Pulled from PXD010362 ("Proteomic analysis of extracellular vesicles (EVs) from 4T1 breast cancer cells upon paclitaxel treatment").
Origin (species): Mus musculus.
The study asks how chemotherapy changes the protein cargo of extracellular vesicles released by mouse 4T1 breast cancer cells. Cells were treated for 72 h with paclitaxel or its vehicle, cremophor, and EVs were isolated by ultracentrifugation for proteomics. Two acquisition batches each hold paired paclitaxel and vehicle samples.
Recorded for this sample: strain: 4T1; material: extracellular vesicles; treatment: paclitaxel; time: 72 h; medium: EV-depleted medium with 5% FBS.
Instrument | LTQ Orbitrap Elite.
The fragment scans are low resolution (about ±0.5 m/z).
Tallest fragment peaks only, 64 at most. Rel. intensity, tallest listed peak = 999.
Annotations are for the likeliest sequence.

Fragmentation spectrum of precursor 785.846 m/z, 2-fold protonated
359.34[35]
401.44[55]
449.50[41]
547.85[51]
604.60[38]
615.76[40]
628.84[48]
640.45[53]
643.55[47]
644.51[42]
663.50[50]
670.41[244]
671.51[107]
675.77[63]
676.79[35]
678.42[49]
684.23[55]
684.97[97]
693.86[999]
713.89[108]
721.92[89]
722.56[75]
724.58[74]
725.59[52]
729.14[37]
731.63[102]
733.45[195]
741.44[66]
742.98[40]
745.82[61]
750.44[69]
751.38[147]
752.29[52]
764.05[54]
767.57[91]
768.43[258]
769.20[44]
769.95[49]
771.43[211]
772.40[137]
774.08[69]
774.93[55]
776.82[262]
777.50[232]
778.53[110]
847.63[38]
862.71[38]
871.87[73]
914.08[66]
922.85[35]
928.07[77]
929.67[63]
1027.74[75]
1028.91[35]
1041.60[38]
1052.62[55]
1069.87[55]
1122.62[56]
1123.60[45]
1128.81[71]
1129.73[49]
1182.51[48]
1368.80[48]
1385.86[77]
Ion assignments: {"y4": 449.50, "y6": 724.58, "y9": 1027.74, "y10": 1128.81, "y12": 1385.86, "b6": 643.55, "b8": 847.63, "b10": 1122.62, "y12-NH3": 1368.80, "precursor-H2O^2+": 776.82, "y9 M+1": 1028.91, "b10 M+1": 1123.60, "y10 M+1": 1129.73}
Peptide candidates:
  GKPC(cam)TVGFC(cam)DMNGK, 99%
Formula: C64H103N19O21S3
Matched intensity: 15%
From protein: Disintegrin and metalloproteinase domain-containing protein 17 (Adam17, Q9Z0F8)
Protein's organism: Mus musculus
Order not shown by the fragments: G1-K2, P3-C4, G7-F8, C9-D10, M11-K14